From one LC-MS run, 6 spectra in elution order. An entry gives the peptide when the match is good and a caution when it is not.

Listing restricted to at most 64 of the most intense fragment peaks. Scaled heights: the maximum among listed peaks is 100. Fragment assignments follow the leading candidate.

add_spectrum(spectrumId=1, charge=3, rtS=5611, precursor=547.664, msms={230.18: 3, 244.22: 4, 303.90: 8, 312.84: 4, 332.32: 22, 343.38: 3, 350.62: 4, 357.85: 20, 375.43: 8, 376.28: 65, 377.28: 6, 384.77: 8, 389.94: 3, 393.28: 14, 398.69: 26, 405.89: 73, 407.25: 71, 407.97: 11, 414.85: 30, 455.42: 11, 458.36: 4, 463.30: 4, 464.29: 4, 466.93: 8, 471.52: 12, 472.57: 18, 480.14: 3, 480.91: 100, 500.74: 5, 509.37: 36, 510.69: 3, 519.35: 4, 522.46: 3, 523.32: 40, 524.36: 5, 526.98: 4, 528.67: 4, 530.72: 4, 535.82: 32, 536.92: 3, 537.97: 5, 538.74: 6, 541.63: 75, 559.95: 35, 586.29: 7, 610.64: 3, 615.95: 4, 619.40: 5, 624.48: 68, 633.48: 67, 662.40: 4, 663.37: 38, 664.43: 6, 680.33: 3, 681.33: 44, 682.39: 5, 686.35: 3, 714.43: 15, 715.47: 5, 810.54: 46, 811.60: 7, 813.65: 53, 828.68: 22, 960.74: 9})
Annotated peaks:
* 376.28 = y1+ +K(tmt)
* 523.32 = y2+ +F
* 624.48 = y3+ +T
* 681.33 = y4+ +G
* 828.68 = y5+ +F
* 414.85 = y5++
* 471.52 = b2+ +K(tmt)L
* 714.43 = b4+ +DQ
* 357.85 = b4++
* 813.65 = b5+ +V
* 407.25 = b5++
* 960.74 = b6+ +F
* 480.91 = b6++
* 509.37 = b7++ +G
* 559.95 = b8++ +T
* 633.48 = b9++ +F
* 455.42 = y6-H2O++
* 398.69 = b5-H2O++ or b5-NH3++
* 541.63 = parent-H2O+++
* 377.28 = y1+ isotope
* 524.36 = y2+ isotope
* 682.39 = y4+ isotope
* 715.47 = b4+ isotope
Possible sequences:
1. K(tmt)LDQVFGTFK(tmt) [fair]
2. (tmt)-KLDQVFGTFK(tmt) [speculative]
Same sequence; the site is what is uncertain.

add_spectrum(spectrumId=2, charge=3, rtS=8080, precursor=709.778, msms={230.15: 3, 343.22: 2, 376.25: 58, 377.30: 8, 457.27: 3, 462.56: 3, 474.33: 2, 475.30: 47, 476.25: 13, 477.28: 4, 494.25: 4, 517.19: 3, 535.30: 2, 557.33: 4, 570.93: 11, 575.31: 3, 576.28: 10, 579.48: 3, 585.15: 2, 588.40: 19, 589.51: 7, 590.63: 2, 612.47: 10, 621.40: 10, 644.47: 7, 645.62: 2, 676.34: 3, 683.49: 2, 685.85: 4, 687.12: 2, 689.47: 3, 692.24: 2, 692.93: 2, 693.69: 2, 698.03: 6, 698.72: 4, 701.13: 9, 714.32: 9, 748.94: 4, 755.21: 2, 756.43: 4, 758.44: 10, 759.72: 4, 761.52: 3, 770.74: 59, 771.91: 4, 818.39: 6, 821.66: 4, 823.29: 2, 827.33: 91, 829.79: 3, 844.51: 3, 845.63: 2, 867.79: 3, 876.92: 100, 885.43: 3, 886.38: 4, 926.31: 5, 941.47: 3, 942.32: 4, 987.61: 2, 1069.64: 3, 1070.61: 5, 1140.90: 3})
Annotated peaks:
* 376.25 = y1+ +K(tmt)
* 475.30 = y2+ +V
* 588.40 = y3+ +L
* 758.44 = y5+ +GL
* 987.61 = y7+ +TQ
* 494.25 = y7++
* 343.22 = b1+ +(tmt)-L
* 557.33 = b3+ +LT
* 644.47 = b4+ +S
* 941.47 = b7+ +PSL
* 1069.64 = b8+ +Q
* 535.30 = b8++
* 570.93 = b9++ +A
* 621.40 = b10++ +T
* 714.32 = b12++ +QG
* 770.74 = b13++ +L
* 827.33 = b14++ +L
* 876.92 = b15++ +V
* 457.27 = y2-H2O+
* 683.49 = y4-H2O+
* 612.47 = b10-H2O++
* 377.30 = y1+ isotope
* 476.25 = y2+ isotope
* 589.51 = y3+ isotope
* 645.62 = b4+ isotope
Possible sequences:
1. (tmt)-LLTSPSLQATQGLLVK(tmt) [firm]
Formula: C91[13C]8H173N21[15N]2O27
Calculated monoisotopic mass: 2126.3080 Da
Share of listed intensity explained: 78%
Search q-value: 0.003

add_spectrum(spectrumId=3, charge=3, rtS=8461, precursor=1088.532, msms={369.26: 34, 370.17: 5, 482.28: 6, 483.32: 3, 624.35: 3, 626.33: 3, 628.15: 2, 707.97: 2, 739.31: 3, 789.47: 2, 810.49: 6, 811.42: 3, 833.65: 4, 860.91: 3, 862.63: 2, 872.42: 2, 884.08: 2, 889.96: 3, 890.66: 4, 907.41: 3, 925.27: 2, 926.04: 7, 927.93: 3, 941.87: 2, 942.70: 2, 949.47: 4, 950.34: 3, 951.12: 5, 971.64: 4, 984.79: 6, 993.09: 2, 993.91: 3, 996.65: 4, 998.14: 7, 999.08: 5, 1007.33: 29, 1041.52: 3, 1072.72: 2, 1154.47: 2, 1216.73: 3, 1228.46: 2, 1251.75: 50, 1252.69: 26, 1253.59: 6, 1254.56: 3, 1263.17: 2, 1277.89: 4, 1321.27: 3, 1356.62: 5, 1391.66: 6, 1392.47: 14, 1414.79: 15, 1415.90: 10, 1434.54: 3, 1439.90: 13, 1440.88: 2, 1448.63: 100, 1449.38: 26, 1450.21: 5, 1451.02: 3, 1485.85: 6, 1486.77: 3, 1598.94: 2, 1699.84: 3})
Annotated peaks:
* 369.26 = y3+ +PPR
* 482.28 = y4+ +L
* 624.35 = y6+ +AA
* 810.49 = y8+ +AD
* 996.65 = y9+ +W
* 1251.75 = y12+ +PAS
* 626.33 = y12++
* 1414.79 = y13+ +Y
* 707.97 = y13++
* 1485.85 = y14+ +A
* 1598.94 = y15+ +L
* 949.47 = b9+
* 833.65 = b15++
* 889.96 = b16++ +L
* 1007.33 = b18++ +AY
* 1263.17 = b23++
* 1391.66 = b26++ +DAA
* 1448.63 = b27++ +L
* 1439.90 = b27-NH3++
* 370.17 = y3+ isotope
* 483.32 = y4+ isotope
* 811.42 = y8+ isotope
* 1252.69 = y12+ isotope
* 1415.90 = y13+ isotope
* 1486.77 = y14+ isotope
Possible sequences:
1. VNHDAIDLAQAEC(cam)VELAYPASWADAALPPR [good]
Formula: C144H219N39O46S
Calculated monoisotopic mass: 3262.5717 Da
Share of listed intensity explained: 67%
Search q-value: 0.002

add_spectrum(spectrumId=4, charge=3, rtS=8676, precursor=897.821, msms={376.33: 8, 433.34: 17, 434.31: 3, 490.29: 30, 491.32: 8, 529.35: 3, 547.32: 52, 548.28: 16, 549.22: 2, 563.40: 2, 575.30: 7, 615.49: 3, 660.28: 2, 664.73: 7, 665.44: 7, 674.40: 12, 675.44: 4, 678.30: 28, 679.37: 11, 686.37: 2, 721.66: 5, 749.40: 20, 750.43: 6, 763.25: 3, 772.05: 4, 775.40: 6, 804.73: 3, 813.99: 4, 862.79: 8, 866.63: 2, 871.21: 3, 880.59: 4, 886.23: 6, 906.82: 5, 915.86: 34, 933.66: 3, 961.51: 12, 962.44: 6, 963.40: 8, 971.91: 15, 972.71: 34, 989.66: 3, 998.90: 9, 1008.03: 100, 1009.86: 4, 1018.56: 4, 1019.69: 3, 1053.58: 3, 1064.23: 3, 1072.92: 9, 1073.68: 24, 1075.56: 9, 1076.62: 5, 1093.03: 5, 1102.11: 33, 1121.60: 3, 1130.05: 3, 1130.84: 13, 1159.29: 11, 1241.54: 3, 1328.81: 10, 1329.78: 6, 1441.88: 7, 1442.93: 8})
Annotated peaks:
* 376.33 = y1+ +K(tmt)
* 433.34 = y2+ +G
* 490.29 = y3+ +G
* 547.32 = y4+ +G
* 678.30 = y5+ +M
* 749.40 = y6+ +A
* 575.30 = b3+ +(tmt)-MTI
* 674.40 = b4+ +V
* 775.40 = b5+ +T
* 961.51 = b7+ +N(deam)A
* 1018.56 = b8+ +G
* 1075.56 = b9+ +G
* 1328.81 = b12+ +PGV
* 1441.88 = b13+ +L
* 772.05 = b14++ +T
* 915.86 = b17++ +TDA
* 971.91 = b18++ +L
* 1008.03 = b19++ +A
* 1072.92 = b20++ +M
* 1130.05 = b22++ +GG
* 529.35 = y4-H2O+
* 491.32 = y3+ isotope
* 548.28 = y4+ isotope
* 675.44 = b4+ isotope
* 679.37 = y5+ isotope
* 750.43 = y6+ isotope
* 962.44 = b7+ isotope
* 1019.69 = b8+ isotope
* 1076.62 = b9+ isotope
* 1329.78 = b12+ isotope
Possible sequences:
1. (tmt)-MTIVTN(deam)AGGPGVLTTDALAMGGGK(tmt) [good]
Formula: C110[13C]8H201N27[15N]2O37S2
Calculated monoisotopic mass: 2690.4389 Da
Share of listed intensity explained: 65%
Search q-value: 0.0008

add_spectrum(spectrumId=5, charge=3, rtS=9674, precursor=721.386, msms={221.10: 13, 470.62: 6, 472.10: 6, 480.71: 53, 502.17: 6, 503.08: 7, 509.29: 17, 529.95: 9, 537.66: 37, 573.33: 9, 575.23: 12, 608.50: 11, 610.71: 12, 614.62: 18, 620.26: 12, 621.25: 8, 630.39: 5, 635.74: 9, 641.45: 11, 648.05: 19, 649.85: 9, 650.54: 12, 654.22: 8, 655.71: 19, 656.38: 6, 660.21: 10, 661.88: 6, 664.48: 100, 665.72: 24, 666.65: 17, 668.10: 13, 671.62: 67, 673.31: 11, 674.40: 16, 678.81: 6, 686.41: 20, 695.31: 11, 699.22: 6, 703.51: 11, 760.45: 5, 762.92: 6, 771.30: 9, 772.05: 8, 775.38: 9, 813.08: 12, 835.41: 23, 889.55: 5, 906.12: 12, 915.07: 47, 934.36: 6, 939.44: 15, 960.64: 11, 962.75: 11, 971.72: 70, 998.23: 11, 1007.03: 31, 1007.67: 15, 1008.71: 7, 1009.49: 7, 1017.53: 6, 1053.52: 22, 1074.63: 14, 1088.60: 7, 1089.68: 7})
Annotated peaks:
* 221.10 = y2+ +AM
* 835.41 = y8+
* 934.36 = y9+ +V
* 1088.60 = y11+ +PG
* 575.23 = b3+ +(tmt)-MTI
* 674.40 = b4+ +V
* 775.38 = b5+ +T
* 889.55 = b6+ +N
* 960.64 = b7+ +A
* 480.71 = b7++
* 1017.53 = b8+ +G
* 1074.63 = b9+ +G
* 664.48 = b12++ +PGV
* 771.30 = b14++ +LT
* 915.07 = b17++ +TDA
* 971.72 = b18++ +L
* 1007.03 = b19++ +A
* 502.17 = y5-H2O+
* 656.38 = b4-H2O+
* 813.08 = b15-H2O++
* 906.12 = b17-H2O++
* 962.75 = b18-H2O++
* 998.23 = b19-H2O++
Possible sequences:
1. (tmt)-MTIVTNAGGPGVLTTDALAM [good]
Formula: C90[13C]4H161N22[15N]O30S2
Calculated monoisotopic mass: 2161.1326 Da
Share of listed intensity explained: 48%
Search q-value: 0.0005

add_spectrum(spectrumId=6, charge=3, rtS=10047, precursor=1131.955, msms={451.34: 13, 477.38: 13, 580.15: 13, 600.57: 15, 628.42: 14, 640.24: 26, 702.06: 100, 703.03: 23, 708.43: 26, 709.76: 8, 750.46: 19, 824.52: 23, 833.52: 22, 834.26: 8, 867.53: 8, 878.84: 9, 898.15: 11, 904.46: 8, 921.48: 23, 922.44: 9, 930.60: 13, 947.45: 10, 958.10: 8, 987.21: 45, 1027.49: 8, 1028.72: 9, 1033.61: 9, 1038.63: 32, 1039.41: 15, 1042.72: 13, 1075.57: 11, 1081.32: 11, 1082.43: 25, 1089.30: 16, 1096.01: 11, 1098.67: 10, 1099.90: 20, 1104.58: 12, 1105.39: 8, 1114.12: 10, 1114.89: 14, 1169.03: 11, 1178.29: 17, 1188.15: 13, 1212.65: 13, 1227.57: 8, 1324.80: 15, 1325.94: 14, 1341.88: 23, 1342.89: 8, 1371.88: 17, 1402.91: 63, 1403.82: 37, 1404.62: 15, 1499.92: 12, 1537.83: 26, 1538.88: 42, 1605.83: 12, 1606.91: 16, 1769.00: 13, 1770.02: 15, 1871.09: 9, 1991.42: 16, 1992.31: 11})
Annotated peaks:
* 1038.63 = y10+
* 1402.91 = y14+
* 702.06 = y14++
* 947.45 = y19++
* 628.42 = b4+
* 930.60 = b7+ +SQS
* 1499.92 = b12+
* 1178.29 = b21++
* 1098.67 = b9-NH3+
* 987.21 = b17-H2O++
* 600.57 = a4+
* 1403.82 = y14+ isotope
Possible sequences:
1. (tmt)-ILATSQSGQWVVFSGSLPPGLPPEALGEAVR picked at isotope +1 [tentative]

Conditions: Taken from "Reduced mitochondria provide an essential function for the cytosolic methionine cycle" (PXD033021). Taxon: Paratrimastix pyriformis. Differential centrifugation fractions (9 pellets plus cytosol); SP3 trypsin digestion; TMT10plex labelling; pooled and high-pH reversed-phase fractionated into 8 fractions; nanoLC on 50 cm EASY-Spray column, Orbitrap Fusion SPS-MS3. Recorded for this sample: material: cells; tmt channels: differential centrifugation subcellular fractions (LOPIT). Peptides were produced with trypsin as the protease. Mass spectrometer: Orbitrap Fusion. Fragmentation method: CID. Fragment tolerance: 0.5 m/z.